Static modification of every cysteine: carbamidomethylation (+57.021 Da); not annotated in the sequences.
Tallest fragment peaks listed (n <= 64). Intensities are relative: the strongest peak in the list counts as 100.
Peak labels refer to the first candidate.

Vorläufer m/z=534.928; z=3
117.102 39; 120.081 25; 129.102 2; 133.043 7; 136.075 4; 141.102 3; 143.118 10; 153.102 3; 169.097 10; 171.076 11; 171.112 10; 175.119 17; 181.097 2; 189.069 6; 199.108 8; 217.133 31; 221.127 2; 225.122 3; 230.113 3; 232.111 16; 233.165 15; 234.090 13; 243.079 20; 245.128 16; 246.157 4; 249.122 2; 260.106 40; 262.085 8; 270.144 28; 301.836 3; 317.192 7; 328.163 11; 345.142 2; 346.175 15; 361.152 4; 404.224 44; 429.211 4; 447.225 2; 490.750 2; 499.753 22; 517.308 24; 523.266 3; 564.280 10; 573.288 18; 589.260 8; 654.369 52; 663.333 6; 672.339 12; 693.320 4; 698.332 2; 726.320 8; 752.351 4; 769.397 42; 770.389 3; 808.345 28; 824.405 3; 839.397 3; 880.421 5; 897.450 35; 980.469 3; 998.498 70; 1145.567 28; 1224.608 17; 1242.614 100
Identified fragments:
- 120.081: F immonium
- 133.043: C(cam) immonium
- 171.112: TP-28 internal
- 175.119: y1
- 181.097: TP-18 internal
- 199.108: TP internal
- 217.133: PF-28 internal
- 221.127: FT-28 internal
- 230.113: TQ internal
- 232.111: a2
- 234.090: CT-28 internal
- 245.128: PF internal
- 246.157: y2
- 249.122: FT internal
- 260.106: b2
- 262.085: CT internal
- 317.192: y3
- 328.163: TPF-18 internal
- 345.142: TQD internal
- 346.175: TPF internal
- 361.152: b3
- 404.224: y4
- 447.225: TPFT internal
- 490.750: y9-18^2
- 499.753: y9^2
- 517.308: y5
- 564.280: y10-18^2
- 573.288: y10^2
- 589.260: PFTQD internal
- 654.369: y6
- 663.333: y12-18^2
- 672.339: y12^2
- 726.320: PFTQDH internal
- 752.351: y13^2
- 769.397: y7
- 880.421: y8-17
- 897.450: y8
- 998.498: y9
- 1145.567: y10
- 1224.608: y11-18
- 1242.614: y11
Assignment: VCTPFTQDHISAAR [0.99]
Molecular formula: C68H107N21O22S
Theoretical neutral mass: 1601.7620 Da
Matched intensity: 78%
Protein: Rhomboid family protein (SMACR_04200, A0A8S8ZMN2)
Taxon: Sordaria macrospora
Measured neutral mass: 1601.762 Da

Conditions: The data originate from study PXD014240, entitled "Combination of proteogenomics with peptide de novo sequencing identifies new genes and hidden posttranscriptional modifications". Organism: Sordaria macrospora. Peptides were produced with trypsin as the protease.